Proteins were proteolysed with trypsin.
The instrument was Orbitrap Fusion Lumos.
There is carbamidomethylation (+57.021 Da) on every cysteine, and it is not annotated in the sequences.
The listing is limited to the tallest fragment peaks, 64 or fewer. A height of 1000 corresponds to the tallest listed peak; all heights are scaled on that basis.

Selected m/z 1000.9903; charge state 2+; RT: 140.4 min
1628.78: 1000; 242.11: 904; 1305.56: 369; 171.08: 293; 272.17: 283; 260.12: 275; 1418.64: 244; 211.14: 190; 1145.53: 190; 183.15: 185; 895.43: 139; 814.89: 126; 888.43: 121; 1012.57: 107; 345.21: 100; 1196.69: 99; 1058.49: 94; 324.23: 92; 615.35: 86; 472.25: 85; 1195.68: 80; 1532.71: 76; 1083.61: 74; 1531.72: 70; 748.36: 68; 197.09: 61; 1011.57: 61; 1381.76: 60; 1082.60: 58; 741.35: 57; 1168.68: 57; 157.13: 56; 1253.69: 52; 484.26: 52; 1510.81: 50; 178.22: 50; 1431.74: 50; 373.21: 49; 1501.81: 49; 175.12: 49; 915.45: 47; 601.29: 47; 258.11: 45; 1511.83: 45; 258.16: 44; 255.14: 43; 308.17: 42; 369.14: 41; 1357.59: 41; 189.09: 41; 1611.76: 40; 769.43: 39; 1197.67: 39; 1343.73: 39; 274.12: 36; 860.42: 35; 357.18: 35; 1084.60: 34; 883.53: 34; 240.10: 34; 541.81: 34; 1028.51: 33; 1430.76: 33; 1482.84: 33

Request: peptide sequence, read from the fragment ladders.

The 2+ precursor ion, m/z 1000.9903, has neutral mass 1999.966 Da.

y ladder (C-terminus first), start = water + proton (19.018):
y1 175.12: +156.10 = R
y2 272.17: +97.05 = P
y4 472.25: +200.08 = a gap, perhaps A + E
y5 601.29: +129.04 = E
y6 748.36: +147.07 = F
y7 895.43: +147.07 = F
y8 1058.49: +163.06 = Y
y9 1145.53: +87.04 = S
y10 1305.56: +160.03 = C(+57.02)
y11 1418.64: +113.08 = L/I
y12 1531.72: +113.08 = L/I
y13 1628.78: +97.06 = P
How far from the last y ion to MH+? 372.19 = an unread stretch

b series read N-terminus first; origin at a proton (1.007):
b2 189.09: +188.08 = a gap, perhaps S + T
b3 260.12: +71.03 = A
b4 373.21: +113.09 = L/I

What the steps support is [188.08 Da]ALPLLCSYFFE[200.08 Da]PR; they leave the rest open. L is written for L/I.

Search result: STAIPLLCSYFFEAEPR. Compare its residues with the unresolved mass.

188.08 = ST (calculated 188.080)
200.08 = AE (calculated 200.080)
Calculated mass 1999.971 Da; observed 1999.966 Da.

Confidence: firm
Identified fragments: 1628.78 -> y13, 242.11 -> b3-H2O, 1305.56 -> y10, 171.08 -> b2-H2O, 272.17 -> y2, 260.12 -> b3, 1418.64 -> y11, 211.14 -> int IP, 1145.53 -> y9, 183.15 -> int IP-CO, 895.43 -> y7, 814.89 -> y13++, 345.21 -> a4, 1058.49 -> y8, 324.23 -> int IPL, 472.25 -> y4, 1531.72 -> y12, 748.36 -> y6, 484.26 -> int PLLC, 373.21 -> b4, 175.12 -> y1, 601.29 -> y5, 255.14 -> y2-NH3, 189.09 -> b2, 1611.76 -> y13-NH3, 274.12 -> int LC